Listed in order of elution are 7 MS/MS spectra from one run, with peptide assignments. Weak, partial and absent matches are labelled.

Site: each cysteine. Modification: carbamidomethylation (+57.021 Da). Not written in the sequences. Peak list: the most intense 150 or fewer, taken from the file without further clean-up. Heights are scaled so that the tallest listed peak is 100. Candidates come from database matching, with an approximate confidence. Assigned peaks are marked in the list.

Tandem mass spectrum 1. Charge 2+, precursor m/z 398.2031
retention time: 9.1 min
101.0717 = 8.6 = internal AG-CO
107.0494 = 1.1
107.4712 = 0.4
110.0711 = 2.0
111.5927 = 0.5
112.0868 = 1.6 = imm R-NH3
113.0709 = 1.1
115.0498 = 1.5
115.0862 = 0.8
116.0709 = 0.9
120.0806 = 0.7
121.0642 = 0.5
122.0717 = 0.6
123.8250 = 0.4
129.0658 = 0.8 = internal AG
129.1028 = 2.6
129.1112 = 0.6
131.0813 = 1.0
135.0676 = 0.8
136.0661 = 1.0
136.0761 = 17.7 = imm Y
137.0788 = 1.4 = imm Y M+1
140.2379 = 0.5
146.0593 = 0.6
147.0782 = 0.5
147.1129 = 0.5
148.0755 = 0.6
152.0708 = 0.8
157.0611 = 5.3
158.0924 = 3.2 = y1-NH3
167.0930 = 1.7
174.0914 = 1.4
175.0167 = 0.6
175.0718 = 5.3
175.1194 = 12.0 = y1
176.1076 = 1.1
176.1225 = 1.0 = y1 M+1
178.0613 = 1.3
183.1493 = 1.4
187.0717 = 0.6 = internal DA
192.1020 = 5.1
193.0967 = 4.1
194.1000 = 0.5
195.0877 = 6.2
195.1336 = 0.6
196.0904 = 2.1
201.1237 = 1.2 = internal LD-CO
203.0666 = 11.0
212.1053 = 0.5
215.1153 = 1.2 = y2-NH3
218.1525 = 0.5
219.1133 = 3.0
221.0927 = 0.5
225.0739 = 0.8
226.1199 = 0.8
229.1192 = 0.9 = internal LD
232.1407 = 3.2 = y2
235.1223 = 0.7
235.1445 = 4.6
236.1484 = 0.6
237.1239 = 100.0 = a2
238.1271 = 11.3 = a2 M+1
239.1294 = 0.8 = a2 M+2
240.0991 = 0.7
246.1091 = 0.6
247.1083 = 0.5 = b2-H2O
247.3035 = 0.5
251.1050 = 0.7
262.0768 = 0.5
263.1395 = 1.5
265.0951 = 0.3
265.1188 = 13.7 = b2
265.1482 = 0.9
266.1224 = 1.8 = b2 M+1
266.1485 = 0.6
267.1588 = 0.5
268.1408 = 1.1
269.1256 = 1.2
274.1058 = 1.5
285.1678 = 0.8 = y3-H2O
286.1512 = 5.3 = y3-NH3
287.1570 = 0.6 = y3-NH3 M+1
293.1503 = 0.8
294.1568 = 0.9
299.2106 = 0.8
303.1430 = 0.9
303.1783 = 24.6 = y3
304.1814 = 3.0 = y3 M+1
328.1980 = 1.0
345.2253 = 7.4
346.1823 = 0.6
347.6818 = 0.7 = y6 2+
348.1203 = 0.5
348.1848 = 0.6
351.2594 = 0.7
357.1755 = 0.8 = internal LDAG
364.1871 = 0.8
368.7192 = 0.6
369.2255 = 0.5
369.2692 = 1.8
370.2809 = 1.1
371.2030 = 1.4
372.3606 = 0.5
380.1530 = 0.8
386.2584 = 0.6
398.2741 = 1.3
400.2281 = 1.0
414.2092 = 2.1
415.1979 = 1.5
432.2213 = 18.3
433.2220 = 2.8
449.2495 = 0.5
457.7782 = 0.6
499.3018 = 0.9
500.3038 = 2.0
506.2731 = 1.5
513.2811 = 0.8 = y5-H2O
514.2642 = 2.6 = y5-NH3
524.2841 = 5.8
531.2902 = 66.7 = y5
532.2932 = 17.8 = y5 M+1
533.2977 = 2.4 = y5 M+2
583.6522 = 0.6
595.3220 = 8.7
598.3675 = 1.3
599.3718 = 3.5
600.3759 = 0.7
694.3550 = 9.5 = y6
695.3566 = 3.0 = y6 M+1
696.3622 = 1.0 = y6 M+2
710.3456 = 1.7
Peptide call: TYLDAGR (80%) / other (20%)
Precursor neutral mass: 794.392 Da

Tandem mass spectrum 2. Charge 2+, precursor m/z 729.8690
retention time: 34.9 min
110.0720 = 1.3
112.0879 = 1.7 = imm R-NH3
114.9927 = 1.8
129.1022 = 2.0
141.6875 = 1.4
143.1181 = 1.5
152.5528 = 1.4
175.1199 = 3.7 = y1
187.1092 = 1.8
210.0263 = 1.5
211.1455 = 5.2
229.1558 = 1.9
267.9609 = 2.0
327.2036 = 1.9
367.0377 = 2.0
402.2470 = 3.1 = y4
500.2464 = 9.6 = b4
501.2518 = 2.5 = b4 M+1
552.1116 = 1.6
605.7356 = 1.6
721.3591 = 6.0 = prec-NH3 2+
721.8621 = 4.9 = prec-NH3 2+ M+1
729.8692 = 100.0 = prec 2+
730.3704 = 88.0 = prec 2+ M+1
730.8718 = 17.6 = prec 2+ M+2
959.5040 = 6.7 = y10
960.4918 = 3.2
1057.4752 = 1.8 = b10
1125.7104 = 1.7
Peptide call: RVEDGSNVAEGLGR (60%) / other (40%)
Precursor neutral mass: 1457.723 Da

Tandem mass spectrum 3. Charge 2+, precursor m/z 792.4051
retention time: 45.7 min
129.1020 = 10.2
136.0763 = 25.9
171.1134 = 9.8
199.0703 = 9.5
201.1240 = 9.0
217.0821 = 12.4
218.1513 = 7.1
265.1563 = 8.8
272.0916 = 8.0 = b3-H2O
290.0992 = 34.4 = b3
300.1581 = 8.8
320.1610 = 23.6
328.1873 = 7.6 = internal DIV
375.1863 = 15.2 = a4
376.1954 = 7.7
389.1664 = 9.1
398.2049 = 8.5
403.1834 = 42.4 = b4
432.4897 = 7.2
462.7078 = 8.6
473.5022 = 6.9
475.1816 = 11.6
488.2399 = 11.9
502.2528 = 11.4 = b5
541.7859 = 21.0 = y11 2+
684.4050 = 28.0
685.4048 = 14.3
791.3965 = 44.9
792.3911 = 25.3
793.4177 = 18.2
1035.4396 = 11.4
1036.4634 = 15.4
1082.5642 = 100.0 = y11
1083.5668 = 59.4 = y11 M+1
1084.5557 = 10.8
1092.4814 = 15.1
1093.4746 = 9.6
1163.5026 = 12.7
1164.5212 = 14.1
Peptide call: SSDIVPSGSSPAPVQR (60%) / other (40%)
Precursor neutral mass: 1582.796 Da

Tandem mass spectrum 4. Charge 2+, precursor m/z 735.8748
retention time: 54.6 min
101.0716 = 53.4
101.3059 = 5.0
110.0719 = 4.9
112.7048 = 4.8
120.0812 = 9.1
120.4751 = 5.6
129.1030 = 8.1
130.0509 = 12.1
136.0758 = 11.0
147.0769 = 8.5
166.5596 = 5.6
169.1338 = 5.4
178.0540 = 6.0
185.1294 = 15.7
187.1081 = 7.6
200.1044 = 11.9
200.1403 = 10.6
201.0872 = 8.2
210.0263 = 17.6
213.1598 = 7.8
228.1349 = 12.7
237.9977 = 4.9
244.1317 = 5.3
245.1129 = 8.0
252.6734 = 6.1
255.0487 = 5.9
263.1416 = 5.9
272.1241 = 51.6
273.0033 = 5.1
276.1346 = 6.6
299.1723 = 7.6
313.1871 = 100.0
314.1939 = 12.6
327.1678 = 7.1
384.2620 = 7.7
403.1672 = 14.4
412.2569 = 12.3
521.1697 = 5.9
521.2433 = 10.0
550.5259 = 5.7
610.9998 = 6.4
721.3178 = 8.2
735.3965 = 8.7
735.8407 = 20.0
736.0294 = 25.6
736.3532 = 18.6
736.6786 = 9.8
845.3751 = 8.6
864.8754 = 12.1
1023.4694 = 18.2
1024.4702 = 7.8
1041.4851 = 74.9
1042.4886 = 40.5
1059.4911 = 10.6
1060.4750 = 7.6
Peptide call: unidentified
Precursor neutral mass: 1469.735 Da

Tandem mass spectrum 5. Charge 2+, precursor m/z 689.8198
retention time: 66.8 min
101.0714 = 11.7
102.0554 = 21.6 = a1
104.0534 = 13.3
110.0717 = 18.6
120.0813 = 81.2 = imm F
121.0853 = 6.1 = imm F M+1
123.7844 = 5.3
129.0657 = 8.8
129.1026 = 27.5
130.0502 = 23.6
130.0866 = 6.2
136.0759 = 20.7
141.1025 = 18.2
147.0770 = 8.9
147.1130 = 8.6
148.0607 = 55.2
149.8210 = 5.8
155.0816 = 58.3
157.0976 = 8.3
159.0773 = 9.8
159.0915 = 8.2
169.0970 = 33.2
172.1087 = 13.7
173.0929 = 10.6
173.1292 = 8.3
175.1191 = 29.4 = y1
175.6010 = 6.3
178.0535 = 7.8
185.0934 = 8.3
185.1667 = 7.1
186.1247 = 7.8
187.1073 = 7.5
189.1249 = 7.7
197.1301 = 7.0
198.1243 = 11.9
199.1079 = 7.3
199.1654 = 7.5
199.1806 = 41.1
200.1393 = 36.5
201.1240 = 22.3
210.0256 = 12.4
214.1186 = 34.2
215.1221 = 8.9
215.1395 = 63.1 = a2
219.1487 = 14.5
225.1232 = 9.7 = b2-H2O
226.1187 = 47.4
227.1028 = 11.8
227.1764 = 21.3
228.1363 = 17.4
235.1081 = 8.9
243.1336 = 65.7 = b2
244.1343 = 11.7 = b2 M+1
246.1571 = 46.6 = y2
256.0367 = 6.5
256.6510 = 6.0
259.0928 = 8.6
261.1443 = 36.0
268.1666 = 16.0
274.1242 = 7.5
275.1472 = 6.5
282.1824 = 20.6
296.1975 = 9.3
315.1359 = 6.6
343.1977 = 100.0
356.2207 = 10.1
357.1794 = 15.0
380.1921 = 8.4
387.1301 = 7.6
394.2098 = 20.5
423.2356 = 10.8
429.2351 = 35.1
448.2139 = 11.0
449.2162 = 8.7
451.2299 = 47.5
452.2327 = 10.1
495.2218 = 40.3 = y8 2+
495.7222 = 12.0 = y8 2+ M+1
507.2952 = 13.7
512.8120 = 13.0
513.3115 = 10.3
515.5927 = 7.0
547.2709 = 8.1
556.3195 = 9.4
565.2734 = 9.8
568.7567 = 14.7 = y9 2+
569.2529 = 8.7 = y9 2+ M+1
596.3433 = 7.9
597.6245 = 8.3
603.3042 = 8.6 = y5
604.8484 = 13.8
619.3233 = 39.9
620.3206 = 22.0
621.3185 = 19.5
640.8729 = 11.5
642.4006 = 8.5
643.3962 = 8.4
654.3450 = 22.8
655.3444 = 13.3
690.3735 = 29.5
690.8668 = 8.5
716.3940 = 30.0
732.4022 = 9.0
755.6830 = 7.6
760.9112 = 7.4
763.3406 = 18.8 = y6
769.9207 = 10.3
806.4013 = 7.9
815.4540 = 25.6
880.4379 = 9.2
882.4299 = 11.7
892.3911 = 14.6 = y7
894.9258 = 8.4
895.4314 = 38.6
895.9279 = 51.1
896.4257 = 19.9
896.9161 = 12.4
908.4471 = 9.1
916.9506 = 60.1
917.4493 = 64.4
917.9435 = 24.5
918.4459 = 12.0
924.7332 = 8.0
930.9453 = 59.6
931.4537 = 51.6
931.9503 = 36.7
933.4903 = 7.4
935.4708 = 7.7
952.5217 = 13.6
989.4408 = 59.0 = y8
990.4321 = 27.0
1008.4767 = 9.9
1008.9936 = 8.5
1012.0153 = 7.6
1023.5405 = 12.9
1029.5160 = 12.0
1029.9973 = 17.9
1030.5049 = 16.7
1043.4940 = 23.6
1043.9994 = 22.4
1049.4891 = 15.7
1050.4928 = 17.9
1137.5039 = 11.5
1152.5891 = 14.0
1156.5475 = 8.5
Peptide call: EIFPECEIDAR (98%)
Chemical formula: C59H91N15O21S | Intensity explained: 18% | Precursor neutral mass: 1377.625 Da

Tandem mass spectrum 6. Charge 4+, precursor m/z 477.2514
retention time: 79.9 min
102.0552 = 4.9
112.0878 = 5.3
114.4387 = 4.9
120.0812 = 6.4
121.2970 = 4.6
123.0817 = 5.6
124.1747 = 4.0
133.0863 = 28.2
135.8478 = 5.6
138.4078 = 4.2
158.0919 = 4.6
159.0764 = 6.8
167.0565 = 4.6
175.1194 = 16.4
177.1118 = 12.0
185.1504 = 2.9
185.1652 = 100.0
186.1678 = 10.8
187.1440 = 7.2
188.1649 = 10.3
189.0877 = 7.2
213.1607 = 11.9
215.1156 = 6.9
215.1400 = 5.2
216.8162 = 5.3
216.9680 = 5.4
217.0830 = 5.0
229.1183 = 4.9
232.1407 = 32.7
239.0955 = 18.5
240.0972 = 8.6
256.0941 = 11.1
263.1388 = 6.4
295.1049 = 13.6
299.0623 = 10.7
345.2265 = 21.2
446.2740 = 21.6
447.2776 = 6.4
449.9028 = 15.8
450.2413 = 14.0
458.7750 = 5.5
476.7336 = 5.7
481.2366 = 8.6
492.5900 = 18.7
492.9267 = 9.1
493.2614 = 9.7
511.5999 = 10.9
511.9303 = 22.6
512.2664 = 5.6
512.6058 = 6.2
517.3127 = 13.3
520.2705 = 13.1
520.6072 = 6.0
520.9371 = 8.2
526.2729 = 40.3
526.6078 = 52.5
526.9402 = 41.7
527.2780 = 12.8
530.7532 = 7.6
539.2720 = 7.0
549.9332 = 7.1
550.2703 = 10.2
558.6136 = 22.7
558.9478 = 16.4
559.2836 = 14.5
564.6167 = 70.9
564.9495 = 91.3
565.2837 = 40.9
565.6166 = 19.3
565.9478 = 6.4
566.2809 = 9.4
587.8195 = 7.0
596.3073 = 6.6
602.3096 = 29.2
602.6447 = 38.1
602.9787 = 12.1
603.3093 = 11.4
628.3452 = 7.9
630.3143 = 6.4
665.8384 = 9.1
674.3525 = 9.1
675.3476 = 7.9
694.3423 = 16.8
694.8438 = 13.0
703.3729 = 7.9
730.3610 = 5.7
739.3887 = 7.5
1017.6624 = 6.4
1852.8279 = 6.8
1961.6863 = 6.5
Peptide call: none found
Precursor neutral mass: 1904.976 Da

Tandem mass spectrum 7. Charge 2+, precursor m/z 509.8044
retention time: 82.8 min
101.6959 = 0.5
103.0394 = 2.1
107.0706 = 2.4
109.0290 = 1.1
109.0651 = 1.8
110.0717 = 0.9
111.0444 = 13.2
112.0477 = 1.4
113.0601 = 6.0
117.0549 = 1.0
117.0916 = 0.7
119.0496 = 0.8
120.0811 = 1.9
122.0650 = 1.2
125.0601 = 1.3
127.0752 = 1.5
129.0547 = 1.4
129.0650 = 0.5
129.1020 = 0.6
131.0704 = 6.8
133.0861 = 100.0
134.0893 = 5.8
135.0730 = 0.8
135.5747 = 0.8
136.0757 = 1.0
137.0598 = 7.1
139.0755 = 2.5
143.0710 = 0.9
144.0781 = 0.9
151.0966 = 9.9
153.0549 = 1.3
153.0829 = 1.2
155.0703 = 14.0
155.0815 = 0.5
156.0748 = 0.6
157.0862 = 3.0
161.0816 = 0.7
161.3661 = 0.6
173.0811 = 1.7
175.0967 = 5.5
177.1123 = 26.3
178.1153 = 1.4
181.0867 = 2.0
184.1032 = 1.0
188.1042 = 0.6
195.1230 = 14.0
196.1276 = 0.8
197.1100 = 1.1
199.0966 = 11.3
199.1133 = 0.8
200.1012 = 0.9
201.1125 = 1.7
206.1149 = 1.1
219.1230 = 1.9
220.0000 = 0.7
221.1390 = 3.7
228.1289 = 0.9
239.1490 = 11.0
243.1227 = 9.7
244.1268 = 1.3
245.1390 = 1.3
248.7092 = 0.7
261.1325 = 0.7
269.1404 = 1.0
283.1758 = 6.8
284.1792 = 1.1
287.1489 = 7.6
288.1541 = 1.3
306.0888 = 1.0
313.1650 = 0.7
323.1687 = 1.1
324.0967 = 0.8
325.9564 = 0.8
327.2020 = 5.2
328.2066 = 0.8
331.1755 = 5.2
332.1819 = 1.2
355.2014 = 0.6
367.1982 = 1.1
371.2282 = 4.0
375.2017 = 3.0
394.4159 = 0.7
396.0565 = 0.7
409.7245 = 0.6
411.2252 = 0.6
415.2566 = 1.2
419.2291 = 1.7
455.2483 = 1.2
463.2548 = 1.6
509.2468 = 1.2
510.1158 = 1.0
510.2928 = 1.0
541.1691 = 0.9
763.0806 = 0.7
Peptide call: no peptide assigned
Precursor neutral mass: 1017.594 Da

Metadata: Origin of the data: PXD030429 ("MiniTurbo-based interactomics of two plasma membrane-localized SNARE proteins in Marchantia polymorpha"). The sample was obtained from Marchantia polymorpha. Protein digestion was performed with trypsin. Data were collected with HCD fragmentation on Q Exactive.